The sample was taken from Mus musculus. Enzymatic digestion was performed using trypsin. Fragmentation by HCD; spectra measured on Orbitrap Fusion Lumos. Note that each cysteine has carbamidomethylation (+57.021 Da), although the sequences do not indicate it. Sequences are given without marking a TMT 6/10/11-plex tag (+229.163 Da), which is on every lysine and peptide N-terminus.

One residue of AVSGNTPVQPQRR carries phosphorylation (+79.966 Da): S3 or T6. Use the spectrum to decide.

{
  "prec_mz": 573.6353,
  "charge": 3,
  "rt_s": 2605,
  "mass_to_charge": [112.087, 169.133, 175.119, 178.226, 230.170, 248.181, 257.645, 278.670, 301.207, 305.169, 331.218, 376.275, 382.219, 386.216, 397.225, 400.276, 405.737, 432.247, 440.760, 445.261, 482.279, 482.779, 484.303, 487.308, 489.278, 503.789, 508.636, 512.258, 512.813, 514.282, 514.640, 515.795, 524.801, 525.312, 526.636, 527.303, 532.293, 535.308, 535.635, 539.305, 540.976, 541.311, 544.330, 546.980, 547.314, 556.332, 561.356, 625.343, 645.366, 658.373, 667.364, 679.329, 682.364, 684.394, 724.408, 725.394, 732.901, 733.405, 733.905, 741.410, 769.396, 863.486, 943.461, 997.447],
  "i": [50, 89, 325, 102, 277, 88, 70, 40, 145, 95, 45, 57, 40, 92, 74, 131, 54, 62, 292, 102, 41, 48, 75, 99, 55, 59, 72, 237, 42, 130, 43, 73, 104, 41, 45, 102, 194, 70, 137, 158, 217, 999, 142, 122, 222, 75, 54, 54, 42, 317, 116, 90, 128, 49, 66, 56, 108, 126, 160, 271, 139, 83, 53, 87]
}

Site: T6. Peptide: AVSGNT[+79.9663]PVQPQRR. T6 fits b3 at 487.308, b4 at 544.330 and b5 at 658.373; the alternative, S3, fails to.

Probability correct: 99%
Assigned peaks: 112.087 imm(R-17) | 175.119 y1 | 230.170 cleaved tag | 278.670 y4(2+) | 301.207 b1 | 331.218 y2 | 382.219 int. PQR | 400.276 b2 | 432.247 y7-17(2+) | 440.760 y7(2+) | 482.279 y8-98(2+) | 482.779 y8-98(2+) iso1 | 487.308 b3 | 539.305 y4-17 | 540.976 p-98(3+) | 544.330 b4 | 556.332 y4 | 658.373 b5 | 667.364 y5-17 | 684.394 y5 | 741.410 b6-98 | 863.486 y7-17